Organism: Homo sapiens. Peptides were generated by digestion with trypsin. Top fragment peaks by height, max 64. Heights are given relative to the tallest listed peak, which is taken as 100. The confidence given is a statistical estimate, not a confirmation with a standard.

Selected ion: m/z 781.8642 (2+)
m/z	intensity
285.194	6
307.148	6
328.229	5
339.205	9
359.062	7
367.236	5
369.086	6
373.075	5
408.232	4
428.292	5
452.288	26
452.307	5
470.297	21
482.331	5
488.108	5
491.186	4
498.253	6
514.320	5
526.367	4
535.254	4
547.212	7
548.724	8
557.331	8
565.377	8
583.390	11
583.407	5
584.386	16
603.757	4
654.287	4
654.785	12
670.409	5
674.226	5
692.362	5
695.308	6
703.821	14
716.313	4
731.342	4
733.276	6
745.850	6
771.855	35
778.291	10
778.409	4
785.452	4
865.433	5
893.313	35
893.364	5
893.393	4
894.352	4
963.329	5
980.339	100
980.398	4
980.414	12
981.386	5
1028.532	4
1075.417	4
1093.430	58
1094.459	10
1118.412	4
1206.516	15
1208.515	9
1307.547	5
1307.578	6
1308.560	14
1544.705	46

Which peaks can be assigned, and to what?
307.148 -> y2, 535.254 -> y4, 778.291 -> y5, 893.313 -> y6, 980.339 -> y7, 1093.430 -> y8, 547.212 -> y8^2, 1206.516 -> y9, 603.757 -> y9^2, 1307.547 -> y10, 654.287 -> y10^2, 703.821 -> y11^2, 470.297 -> b5, 583.390 -> b6, 670.409 -> b7, 785.452 -> b8, 963.329 -> y7-NH3, 1075.417 -> y8-H2O, 695.308 -> y11-NH3^2, 339.205 -> b4-H2O, 452.288 -> b5-H2O, 565.377 -> b6-H2O, 359.062 -> int(DY(+79.97)), 488.108 -> int(DY(+79.97)E)

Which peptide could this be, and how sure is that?
* GVVTLLSDY(+79.97)EVC(+57.02)K	0.99

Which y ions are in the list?
y2, y4, y5, y6, y7, y8, y9, y10 and y11.

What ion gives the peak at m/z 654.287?
At m/z 654.287: y10^2, corresponding to the last 10 residues (TLLSDYEVCK), charge 2+.

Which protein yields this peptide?
mRNA turnover protein 4 homolog (MRTO4, Q9UKD2), residues 165 to 177.

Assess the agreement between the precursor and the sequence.
Error +2.5 ppm vs. calculated m/z 781.8622.